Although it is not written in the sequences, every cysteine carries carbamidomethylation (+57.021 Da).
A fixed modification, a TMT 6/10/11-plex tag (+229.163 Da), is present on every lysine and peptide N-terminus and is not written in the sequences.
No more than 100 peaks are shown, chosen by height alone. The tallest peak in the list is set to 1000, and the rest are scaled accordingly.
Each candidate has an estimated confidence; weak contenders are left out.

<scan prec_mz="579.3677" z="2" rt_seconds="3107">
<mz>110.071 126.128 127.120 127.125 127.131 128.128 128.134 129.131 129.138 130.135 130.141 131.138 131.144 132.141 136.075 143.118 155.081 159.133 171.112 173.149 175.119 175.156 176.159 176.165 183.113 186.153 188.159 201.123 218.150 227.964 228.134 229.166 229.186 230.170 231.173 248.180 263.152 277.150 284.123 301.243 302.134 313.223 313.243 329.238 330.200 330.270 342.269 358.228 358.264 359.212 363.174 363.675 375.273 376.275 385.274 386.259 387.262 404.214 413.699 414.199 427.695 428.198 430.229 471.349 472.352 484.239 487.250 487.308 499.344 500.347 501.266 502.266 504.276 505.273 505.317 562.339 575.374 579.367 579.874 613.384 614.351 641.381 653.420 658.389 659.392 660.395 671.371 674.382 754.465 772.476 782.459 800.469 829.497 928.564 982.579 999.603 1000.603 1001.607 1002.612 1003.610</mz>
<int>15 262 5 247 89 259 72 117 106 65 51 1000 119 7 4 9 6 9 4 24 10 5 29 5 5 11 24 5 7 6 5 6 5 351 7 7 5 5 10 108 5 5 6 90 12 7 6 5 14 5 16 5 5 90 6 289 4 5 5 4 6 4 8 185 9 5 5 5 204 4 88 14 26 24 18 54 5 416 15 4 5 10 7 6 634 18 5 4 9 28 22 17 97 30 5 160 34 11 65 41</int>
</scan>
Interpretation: VGIPGEK (confidence 99%)
Elemental formula: C47[13C]8H94N10[15N]2O14 | Calculated mass: 1156.7222 Da | Bond coverage: 6 of 6 | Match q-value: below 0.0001 | Protein's organism: Drosophila melanogaster | Precursor neutral mass: 1156.721 Da | Residues the ladder does not order: none
Ion assignments:
| m/z | ion |
|---|---|
| 376.275 | y1 |
| 505.317 | y2 |
| 562.339 | y3 |
| 659.392 | y4 |
| 330.200 | y4²⁺ |
| 772.476 | y5 |
| 829.497 | y6 |
| 329.238 | b1 |
| 386.259 | b2 |
| 499.344 | b3 |
| 653.420 | b5 |
| 782.459 | b6 |
| 487.308 | y2-H2O |
| 641.381 | y4-H2O |
| 754.465 | y5-H2O |
| 301.243 | a1 |
| 358.264 | a2 |
| 471.349 | a3 |
| 579.367 | p²⁺ |
| 143.118 | internal GI-CO |
| 155.081 | internal PG |
| 171.112 | internal GI |
| 284.123 | internal PGE |
| 230.170 | tag ion |
| 126.128 | reporter |
| 127.120 | reporter |
| 127.125 | reporter |
| 127.131 | reporter |
| 128.128 | reporter |
| 128.134 | reporter |
| 129.131 | reporter |
| 129.138 | reporter |
| 130.135 | reporter |
| 130.141 | reporter |
| 131.138 | reporter |
| 131.144 | reporter |
| 132.141 | reporter M+1 |
| 231.173 | tag ion M+1 |
| 387.262 | b2 M+1 |
| 472.352 | a3 M+1 |
| 500.347 | b3 M+1 |
| 579.874 | p²⁺ M+1 |
| 660.395 | y4 M+1 |

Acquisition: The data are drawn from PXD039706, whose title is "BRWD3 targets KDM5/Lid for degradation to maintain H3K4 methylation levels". Sample species: Drosophila melanogaster. The digesting enzyme was trypsin. Instrument: Orbitrap Fusion; fragmentation: HCD.